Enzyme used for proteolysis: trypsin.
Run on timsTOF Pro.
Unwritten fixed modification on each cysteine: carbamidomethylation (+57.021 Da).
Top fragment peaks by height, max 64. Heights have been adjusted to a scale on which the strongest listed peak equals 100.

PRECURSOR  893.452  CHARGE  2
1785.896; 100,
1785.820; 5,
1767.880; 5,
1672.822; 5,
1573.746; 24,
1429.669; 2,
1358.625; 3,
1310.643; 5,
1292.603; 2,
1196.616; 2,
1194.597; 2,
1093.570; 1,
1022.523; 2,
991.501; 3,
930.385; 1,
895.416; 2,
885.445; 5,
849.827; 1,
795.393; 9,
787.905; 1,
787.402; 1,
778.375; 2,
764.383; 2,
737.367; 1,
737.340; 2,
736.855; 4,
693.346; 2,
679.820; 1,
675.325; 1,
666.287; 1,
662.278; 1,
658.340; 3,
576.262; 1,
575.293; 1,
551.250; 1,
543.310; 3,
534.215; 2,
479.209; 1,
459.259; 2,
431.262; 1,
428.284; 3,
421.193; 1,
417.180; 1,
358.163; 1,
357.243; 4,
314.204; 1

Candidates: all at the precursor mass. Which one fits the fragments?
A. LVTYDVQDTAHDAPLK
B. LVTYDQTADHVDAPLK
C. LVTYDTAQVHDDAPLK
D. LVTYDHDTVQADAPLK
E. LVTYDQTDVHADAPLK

Result: C, LVTYDTAQVHDDAPLK.

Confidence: 0.99
Labelled peaks: 357.243 = y3; 428.284 = y4; 543.310 = y5; 658.340 = y6; 795.393 = y7; 1022.523 = y9; 1093.570 = y10; 1194.597 = y11; 736.855 = y13^2; 1573.746 = y14; 1672.822 = y15; 314.204 = b3; 693.346 = b6; 764.383 = b7; 991.501 = b9; 1358.625 = b12; 679.820 = b12^2; 1429.669 = b13; 778.375 = y7-17; 1292.603 = y12-17; 459.259 = b4-18; 675.325 = b6-18; 1785.896 = precursor; 479.209 = int. VTYD